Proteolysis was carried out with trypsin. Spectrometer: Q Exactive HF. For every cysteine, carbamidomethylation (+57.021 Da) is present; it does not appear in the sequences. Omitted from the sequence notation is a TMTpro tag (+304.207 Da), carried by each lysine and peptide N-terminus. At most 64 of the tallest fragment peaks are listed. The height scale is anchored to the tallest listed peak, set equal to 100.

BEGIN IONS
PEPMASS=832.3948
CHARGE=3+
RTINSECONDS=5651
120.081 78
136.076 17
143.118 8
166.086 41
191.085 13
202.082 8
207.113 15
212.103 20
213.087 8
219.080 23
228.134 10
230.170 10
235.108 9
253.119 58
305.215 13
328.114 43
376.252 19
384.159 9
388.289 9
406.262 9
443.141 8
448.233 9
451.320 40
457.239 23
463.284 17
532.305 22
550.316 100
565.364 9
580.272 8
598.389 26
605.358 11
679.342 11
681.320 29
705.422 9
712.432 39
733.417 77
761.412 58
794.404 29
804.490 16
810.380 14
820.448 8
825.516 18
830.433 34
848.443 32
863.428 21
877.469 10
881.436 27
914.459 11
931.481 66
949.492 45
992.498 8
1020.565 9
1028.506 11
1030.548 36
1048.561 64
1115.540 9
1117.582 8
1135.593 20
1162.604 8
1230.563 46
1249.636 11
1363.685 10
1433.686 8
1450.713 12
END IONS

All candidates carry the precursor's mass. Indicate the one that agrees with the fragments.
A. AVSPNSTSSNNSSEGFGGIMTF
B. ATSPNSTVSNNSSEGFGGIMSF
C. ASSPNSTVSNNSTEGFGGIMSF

C, i.e. ASSPNSTVSNNSTEGFGGIMSF. Count of matched b and y ions: 7 for A, 4 for B and 14 for C.

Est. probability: 99%
Matched peaks:
b3	550.316
Imm-F	120.081
a5	733.417
b7-H2O	931.481
b8	1048.561
b5	761.412
y2	253.119
b7	949.492
y1	166.086
b8-H2O	1030.548
b6-H2O	830.433
b6	848.443
int. MS	219.080
b3-H2O	532.305
int. PN	212.103
b9	1135.593
b1	376.252
b2	463.284
tag ion	305.215
int. MS-CO	191.085
b12	1450.713
b10	1249.636
int. GGI	228.134
b11	1363.685
y3	384.159
a8	1020.565
y2-H2O	235.108
a6	820.448
int. NS	202.082
b9-H2O	1117.582
b12-NH3	1433.686